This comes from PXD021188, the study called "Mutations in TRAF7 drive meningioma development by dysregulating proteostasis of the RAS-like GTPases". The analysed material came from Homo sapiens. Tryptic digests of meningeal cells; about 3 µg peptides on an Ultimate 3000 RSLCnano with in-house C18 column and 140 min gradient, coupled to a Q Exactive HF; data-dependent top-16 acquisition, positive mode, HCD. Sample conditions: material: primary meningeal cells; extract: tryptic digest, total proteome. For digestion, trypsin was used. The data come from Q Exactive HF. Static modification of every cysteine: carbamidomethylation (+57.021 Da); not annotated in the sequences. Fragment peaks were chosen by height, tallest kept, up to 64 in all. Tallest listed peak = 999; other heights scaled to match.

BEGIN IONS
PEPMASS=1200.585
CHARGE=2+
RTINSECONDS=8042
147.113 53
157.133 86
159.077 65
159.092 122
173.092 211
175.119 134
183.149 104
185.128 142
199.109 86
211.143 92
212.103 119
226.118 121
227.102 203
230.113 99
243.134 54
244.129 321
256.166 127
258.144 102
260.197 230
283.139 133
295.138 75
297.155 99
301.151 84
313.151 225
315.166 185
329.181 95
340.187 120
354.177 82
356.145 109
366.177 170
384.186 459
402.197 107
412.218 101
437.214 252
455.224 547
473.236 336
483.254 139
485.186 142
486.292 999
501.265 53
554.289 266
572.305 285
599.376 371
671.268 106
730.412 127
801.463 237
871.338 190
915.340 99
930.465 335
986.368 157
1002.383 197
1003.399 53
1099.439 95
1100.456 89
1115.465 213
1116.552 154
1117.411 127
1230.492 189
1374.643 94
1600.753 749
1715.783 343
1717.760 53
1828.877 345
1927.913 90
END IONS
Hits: {"TAAASAVLDPEEEWEAMLPELK": "99%"}
Mods: none; Molecular formula: C106H166N24O37S; Calculated monoisotopic mass: 2399.1566 Da; Share of listed intensity explained: 66%; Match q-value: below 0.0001; Source protein: Condensin complex subunit 1 (NCAPD2, Q15021); Observed mass: 2399.155 Da; Order not fixed by the main ion series: T1-A2, P10-A16, P19-E20
What each peak is:
147.113: y1
159.077: int AS
159.092: imm. W
173.092: b2
183.149: int LP-28
199.109: int PE-28
211.143: int LP
212.103: int AAS-18
226.118: b3-18
227.102: int PE
230.113: int AAS
243.134: int EL
244.129: b3
258.144: int SAV
260.197: y2
297.155: b4-18
301.151: int AAAS
315.166: b4
329.181: int ASAV
340.187: int LPE
356.145: int PEE
384.186: b5-18
402.197: b5
455.224: b6-18
473.236: b6
485.186: int PEEE
486.292: y4
554.289: b7-18
572.305: b7
599.376: y5
671.268: int PEEEW
730.412: y6
1600.753: y13
1715.783: y14
1828.877: y15